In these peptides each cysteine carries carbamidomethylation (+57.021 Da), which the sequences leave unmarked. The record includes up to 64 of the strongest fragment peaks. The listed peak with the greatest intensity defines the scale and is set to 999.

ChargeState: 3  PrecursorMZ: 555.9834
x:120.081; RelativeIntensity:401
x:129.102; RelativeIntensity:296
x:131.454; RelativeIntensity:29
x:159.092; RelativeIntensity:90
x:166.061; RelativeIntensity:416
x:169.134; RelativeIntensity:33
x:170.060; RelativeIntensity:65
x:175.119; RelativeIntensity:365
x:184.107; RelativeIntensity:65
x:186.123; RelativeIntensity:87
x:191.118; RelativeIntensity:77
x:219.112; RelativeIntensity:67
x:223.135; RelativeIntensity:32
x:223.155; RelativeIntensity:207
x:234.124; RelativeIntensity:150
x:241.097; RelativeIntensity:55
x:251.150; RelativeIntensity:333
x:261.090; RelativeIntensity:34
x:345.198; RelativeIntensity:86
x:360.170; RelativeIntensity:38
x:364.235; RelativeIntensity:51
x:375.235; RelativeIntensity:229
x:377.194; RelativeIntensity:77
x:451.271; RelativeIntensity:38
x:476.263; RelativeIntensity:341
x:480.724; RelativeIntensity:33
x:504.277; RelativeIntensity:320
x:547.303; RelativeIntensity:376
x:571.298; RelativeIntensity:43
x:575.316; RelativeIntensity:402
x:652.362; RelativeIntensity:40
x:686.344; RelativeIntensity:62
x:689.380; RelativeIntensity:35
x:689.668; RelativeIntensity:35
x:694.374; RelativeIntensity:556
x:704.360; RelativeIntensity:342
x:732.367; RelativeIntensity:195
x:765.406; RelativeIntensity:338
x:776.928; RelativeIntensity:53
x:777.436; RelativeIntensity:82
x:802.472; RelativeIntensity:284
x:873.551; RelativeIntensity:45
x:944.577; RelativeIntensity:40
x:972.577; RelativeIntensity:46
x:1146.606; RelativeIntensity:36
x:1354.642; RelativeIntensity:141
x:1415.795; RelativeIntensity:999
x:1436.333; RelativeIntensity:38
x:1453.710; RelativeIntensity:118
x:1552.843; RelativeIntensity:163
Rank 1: IHLRPGQVAFAVMAR 99%
Formula: C75H124N24O17S
Calculated mass: 1664.9297 Da
Error: -0.8 ppm
Intensity explained: 59%
Backbone bonds with an ion: 11 of 14
Protein: Pyruvoyl-dependent arginine decarboxylase (pdaD, A0A060HHT8)
Organism: Nitrososphaera viennensis
Observed mass: 1664.928 Da
Interpreted peaks:
F immonium: 120.081
y1+: 175.119
int(AF-CO): 191.118
int(AF): 219.112
a2+: 223.155
b2+: 251.150
y3-NH3+: 360.170
b3+: 364.235
y3+: 377.194
b8++: 451.271
y4+: 476.263
y5+: 547.303
y6+: 694.374
y7+: 765.406
y14++: 776.928
y14++ isotope: 777.436
b7+: 802.472
a9+: 944.577
b9+: 972.577
y11+: 1146.606
y13+: 1415.795
y14+: 1552.843

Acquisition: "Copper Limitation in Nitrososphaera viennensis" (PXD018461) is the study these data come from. The sample analysed here came from Nitrososphaera viennensis EN76. The sample: strain: EN76; material: cells; treatment: copper limitation (TETA chelator); time: 13 days; extract: TRIzol protein extract. Digestion protease: trypsin. The mass spectrometer was Q Exactive Plus. Note that fragments of known charge are reported as if singly charged.